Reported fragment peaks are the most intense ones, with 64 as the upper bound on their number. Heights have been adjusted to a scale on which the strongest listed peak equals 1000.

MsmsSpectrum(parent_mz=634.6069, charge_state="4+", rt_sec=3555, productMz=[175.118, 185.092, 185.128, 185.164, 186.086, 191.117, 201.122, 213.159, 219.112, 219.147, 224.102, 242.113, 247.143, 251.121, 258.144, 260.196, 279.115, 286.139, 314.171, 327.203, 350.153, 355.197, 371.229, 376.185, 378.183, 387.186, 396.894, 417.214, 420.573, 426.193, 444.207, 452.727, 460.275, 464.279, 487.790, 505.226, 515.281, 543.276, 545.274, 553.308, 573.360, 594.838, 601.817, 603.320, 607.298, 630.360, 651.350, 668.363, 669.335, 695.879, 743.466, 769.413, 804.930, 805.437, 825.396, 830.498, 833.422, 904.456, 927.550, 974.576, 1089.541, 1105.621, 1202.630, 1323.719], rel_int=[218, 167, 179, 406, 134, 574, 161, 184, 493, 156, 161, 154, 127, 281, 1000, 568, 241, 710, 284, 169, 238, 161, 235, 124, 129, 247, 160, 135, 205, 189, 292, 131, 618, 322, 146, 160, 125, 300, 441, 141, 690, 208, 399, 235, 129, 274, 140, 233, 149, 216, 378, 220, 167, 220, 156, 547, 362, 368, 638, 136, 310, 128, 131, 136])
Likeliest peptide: (cam)-VETGVIKPGIHAMFAPSGIIAEIK (45%); or VE(cam)TGVIKPGIHAMFAPSGIIAEIK (25%); or something unlisted (30%)
Observed mass: 2534.398 Da
Labelled peaks, taking the likeliest candidate: [(185.092, "internal-PS"), (185.128, "internal-IA"), (185.164, "internal-VI-CO"), (191.117, "internal-FA-CO"), (213.159, "internal-VI"), (219.112, "internal-FA"), (224.102, "internal-PSG-H2O"), (242.113, "internal-PSG"), (251.121, "internal-MF-CO"), (258.144, "a2"), (260.196, "y2"), (279.115, "internal-MF"), (286.139, "b2"), (314.171, "internal-IAE"), (350.153, "internal-AMF"), (355.197, "internal-PSGI"), (371.229, "y3-H2O"), (387.186, "b3"), (396.894, "b11+++"), (420.573, "b12+++"), (426.193, "b4-H2O"), (444.207, "b4"), (460.275, "y4"), (464.279, "y9++"), (515.281, "a5"), (543.276, "b5"), (573.360, "y5"), (594.838, "b11++"), (607.298, "internal-PGIHAM"), (630.360, "b12++"), (695.879, "b13++"), (743.466, "y7"), (769.413, "b14++"), (804.930, "b15++"), (805.437, "b15++ isotope"), (830.498, "y8"), (927.550, "y9")]

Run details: Sample origin: Phaeodactylum tricornutum. Recorded for this sample: material: cells. The peptides result from digestion with trypsin. Data acquired on Q Exactive Plus.